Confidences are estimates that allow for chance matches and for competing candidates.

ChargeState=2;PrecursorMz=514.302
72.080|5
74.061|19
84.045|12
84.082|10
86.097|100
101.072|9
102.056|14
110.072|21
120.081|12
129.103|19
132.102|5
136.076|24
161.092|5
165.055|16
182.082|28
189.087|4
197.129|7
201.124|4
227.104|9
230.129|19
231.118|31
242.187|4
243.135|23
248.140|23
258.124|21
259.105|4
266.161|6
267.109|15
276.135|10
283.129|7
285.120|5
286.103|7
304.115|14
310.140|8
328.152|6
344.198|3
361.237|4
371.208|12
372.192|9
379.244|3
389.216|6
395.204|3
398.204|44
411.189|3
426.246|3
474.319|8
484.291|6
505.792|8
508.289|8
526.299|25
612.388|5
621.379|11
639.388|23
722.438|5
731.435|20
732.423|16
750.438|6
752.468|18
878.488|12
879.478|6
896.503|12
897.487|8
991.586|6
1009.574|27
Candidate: QFIIKHEL, 99%
Mods: none
Formula: C49H78N12O12
Calculated monoisotopic mass: 1026.5862 Da
Precursor neutral mass: 1026.589 Da
Labelled peaks:
- imm E-H2O, 84.045
- imm K-NH3, 84.082
- imm L/I, 86.097
- a1, 101.072
- imm E, 102.056
- imm H, 110.072
- imm F, 120.081
- y1, 132.102
- internal IK, 242.187
- y2-H2O, 243.135
- a2, 248.140
- b2-H2O, 258.124
- b2-NH3, 259.105
- internal KH, 266.161
- internal HE, 267.109
- b2, 276.135
- b3-H2O, 371.208
- b3-NH3, 372.192
- internal IKH, 379.244
- b3, 389.216
- internal KHE, 395.204
- y3, 398.204
- b4-H2O, 484.291
- precursor-NH3++, 505.792
- y4-H2O, 508.289
- y4, 526.299
- b5-H2O, 612.388
- y5-H2O, 621.379
- y5, 639.388
- b6-NH3, 750.438
- y6, 752.468
- b7-H2O, 878.488
- b7-NH3, 879.478
- b7, 896.503

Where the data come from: Sample: Homo sapiens. Experimental condition: extract: MHC class I immunoprecipitated peptides. No enzymatic digestion preceded the measurement of these peptides. Spectra from orbitrap.